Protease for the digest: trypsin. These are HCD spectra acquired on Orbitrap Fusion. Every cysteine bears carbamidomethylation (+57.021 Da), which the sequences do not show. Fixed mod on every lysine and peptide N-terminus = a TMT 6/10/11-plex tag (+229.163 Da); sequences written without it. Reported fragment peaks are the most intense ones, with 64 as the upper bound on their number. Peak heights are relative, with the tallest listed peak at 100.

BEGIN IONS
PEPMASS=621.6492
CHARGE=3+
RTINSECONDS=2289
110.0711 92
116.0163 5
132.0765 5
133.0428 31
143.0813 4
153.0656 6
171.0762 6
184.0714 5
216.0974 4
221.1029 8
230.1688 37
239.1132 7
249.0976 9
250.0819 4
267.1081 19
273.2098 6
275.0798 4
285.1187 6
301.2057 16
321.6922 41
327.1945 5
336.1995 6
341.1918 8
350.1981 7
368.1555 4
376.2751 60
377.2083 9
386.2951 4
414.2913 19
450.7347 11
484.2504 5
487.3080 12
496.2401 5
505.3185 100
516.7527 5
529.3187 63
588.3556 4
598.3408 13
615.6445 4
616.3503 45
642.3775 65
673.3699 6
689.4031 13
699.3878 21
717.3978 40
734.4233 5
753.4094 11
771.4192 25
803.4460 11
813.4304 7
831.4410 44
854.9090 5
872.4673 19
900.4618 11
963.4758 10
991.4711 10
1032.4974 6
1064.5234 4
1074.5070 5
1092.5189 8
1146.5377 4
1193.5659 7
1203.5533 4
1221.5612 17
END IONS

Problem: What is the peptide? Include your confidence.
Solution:
1) ALDSTNCTEHEK [very strong]

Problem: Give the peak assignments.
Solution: 110.0711 [Imm-H] | 133.0428 [Imm-C(cam)] | 216.0974 [int. TN] | 230.1688 [cleaved tag] | 239.1132 [int. EH-CO] | 249.0976 [int. EH-H2O] | 267.1081 [int. EH] | 273.2098 [a1] | 275.0798 [int. NC] | 301.2057 [b1] | 321.6922 [y3 2+] | 368.1555 [int. TEH] | 376.2751 [y1] | 377.2083 [y4-H2O 2+] | 386.2951 [a2] | 414.2913 [b2] | 487.3080 [y2-H2O] | 505.3185 [y2] | 516.7527 [y6 2+] | 529.3187 [b3] | 588.3556 [a4] | 598.3408 [b4-H2O] | 615.6445 [precursor-H2O 3+] | 616.3503 [b4] | 642.3775 [y3] | 689.4031 [a5] | 699.3878 [b5-H2O] | 717.3978 [b5] | 753.4094 [y4-H2O] | 771.4192 [y4] | 803.4460 [a6] | 813.4304 [b6-H2O] | 831.4410 [b6] | 872.4673 [y5] | 963.4758 [a7] | 991.4711 [b7] | 1032.4974 [y6] | 1064.5234 [a8] | 1074.5070 [b8-H2O] | 1092.5189 [b8] | 1146.5377 [y7] | 1193.5659 [a9] | 1203.5533 [b9-H2O] | 1221.5612 [b9]